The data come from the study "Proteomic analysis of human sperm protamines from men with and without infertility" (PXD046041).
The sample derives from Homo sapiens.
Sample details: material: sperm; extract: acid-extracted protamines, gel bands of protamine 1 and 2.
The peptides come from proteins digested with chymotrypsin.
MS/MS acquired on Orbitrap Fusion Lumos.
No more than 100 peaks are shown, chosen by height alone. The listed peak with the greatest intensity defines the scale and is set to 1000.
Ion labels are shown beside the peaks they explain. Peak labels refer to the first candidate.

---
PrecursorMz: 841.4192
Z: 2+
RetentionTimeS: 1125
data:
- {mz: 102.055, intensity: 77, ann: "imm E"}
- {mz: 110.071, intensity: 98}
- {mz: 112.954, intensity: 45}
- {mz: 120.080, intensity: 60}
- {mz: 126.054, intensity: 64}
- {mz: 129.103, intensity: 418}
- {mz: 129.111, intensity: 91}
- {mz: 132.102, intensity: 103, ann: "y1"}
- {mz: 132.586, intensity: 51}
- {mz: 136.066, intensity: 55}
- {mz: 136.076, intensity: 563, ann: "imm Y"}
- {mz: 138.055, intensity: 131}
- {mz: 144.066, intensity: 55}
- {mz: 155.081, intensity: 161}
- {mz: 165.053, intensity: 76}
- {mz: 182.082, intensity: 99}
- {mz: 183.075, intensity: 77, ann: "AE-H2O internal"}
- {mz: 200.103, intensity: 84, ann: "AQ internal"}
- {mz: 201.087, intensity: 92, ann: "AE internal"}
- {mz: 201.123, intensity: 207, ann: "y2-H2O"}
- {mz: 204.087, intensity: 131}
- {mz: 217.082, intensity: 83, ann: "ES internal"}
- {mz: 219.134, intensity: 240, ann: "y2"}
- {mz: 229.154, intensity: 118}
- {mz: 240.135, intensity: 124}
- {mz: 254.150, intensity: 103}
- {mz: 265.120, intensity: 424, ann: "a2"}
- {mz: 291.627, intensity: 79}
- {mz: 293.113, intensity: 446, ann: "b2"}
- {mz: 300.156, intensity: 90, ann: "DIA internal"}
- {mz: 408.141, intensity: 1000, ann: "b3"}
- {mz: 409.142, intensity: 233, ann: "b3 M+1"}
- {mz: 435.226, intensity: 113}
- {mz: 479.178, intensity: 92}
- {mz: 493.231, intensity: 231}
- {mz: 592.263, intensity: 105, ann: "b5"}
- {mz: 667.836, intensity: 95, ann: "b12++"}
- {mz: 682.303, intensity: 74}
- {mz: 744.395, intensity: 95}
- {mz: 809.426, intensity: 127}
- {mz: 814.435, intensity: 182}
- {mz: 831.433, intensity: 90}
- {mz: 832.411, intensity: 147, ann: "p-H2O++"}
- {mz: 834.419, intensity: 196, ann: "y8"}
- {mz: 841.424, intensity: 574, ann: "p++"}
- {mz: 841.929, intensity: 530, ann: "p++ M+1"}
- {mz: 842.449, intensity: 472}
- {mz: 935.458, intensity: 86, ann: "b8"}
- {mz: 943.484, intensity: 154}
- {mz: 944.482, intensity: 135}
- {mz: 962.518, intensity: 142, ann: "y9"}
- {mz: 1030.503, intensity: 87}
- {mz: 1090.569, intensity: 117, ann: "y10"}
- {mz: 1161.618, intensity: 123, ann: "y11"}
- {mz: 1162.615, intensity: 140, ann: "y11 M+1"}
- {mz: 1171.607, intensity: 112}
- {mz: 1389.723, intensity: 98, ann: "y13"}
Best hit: YEDIAQKSKAEAESL
How sure: confident
Modifications: none
Calculated monoisotopic mass: 1680.8206 Da
Error: +1.9 ppm
Share of listed intensity explained: 61%
Bond coverage: 10 of 14
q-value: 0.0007
From protein: Keratin, type II cytoskeletal 1 (KRT1, P04264)
Protein positions: 358-372
Species: Homo sapiens
Termini: one end was not made by the enzyme